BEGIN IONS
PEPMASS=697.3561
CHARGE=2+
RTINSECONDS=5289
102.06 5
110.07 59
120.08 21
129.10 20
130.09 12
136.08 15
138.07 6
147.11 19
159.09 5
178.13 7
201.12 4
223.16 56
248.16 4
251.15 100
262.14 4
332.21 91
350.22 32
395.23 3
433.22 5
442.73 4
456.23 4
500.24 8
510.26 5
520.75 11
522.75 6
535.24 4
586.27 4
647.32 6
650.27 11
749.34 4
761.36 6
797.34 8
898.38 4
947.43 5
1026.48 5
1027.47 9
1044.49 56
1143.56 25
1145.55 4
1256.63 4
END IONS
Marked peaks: 110.07 -> immonium H | 120.08 -> immonium F | 129.10 -> y1-H2O | 130.09 -> y1-NH3 | 147.11 -> y1 | 159.09 -> immonium W | 223.16 -> a2 | 248.16 -> y2 | 251.15 -> b2 | 332.21 -> b3-H2O | 350.22 -> b3 | 395.23 -> y3 | 442.73 -> b7 2+ | 500.24 -> b8 2+ | 510.26 -> y4 | 522.75 -> y8 2+ | 535.24 -> internal PWNH | 647.32 -> y5 | 650.27 -> internal PWNHD | 761.36 -> y6 | 797.34 -> internal PWNHDF | 947.43 -> y7 | 1026.48 -> y8-H2O | 1027.47 -> y8-NH3 | 1044.49 -> y8 | 1143.56 -> y9 | 1256.63 -> y10
Proposed peptides:
1) HLVPWNHDFTK	high
Modifications: none; Formula: C66H92N18O16; Monoisotopic mass: 1392.6939 Da; Source protein: Carbamoyl-phosphate synthase [ammonia], mitochondrial (CPS1, P31327); Residues the ladder does not order: none

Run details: Taxon: Homo sapiens. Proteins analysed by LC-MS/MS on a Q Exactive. Experimental condition: method: Q Exactive, LC-MS/MS. The method of fragmentation was HCD.